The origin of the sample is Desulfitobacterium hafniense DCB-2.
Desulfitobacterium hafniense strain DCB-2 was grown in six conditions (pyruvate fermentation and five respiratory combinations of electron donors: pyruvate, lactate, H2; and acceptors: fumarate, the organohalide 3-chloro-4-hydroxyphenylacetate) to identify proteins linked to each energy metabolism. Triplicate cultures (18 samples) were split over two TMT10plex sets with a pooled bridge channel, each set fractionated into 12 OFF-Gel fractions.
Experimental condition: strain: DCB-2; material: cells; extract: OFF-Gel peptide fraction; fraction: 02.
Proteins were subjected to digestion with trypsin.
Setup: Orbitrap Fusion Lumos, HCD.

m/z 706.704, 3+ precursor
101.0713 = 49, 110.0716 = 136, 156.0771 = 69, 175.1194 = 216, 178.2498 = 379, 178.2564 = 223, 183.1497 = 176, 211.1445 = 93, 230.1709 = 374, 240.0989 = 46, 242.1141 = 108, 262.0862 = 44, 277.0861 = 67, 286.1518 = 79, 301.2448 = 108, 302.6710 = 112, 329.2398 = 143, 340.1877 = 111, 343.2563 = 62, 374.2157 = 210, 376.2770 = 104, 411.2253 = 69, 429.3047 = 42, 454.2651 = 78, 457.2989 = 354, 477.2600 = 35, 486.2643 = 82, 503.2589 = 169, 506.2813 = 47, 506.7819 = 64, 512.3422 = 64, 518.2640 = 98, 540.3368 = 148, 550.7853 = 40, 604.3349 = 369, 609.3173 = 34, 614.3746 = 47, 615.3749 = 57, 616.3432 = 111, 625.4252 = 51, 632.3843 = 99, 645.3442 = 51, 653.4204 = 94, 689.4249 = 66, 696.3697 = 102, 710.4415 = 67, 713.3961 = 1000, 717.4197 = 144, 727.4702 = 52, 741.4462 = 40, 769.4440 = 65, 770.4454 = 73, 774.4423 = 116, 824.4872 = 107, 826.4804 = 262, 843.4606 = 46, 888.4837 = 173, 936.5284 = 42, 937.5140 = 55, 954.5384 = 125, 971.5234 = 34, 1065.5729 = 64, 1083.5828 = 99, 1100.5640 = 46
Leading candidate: (+229.16)-VQM(+15.99)IGNM(+15.99)EQLPLEAQR
Certainty: very strong
Alternatives: none
Chemical formula: C86[13C]4H153N24[15N]O29S2; Calculated mass: 2117.0812 Da; Explained intensity: 70%; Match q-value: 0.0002; Protein match: Isoprenyl transferase (Dhaf_3705, B8FRG1); Location: 114-129; Protein's organism: Desulfitobacterium hafniense; Observed mass: 2117.090 Da
Explained peaks: 175.1194 = y1; 374.2157 = y3; 503.2589 = y4; 616.3432 = y5; 713.3961 = y6; 826.4804 = y7; 954.5384 = y8; 1083.5828 = y9; 329.2398 = b1; 457.2989 = b2; 604.3349 = b3; 717.4197 = b4; 774.4423 = b5; 888.4837 = b6; 286.1518 = y2-NH3; 696.3697 = y6-NH3; 936.5284 = y8-H2O; 937.5140 = y8-NH3; 1065.5729 = y9-H2O; 540.3368 = b3-CH4SO; 653.4204 = b4-CH4SO; 710.4415 = b5-CH4SO; 824.4872 = b6-CH4SO; 971.5234 = b7-CH4SO; 1100.5640 = b8-CH4SO; 301.2448 = a1; 429.3047 = a2; 689.4249 = a4; 183.1497 = LP-CO internal; 211.1445 = LP internal; 262.0862 = NM(+15.99) internal; 277.0861 = M(+15.99)E internal; 340.1877 = PLE internal; 411.2253 = PLEA internal; 101.0713 = imm(Q); 230.1709 = intact tag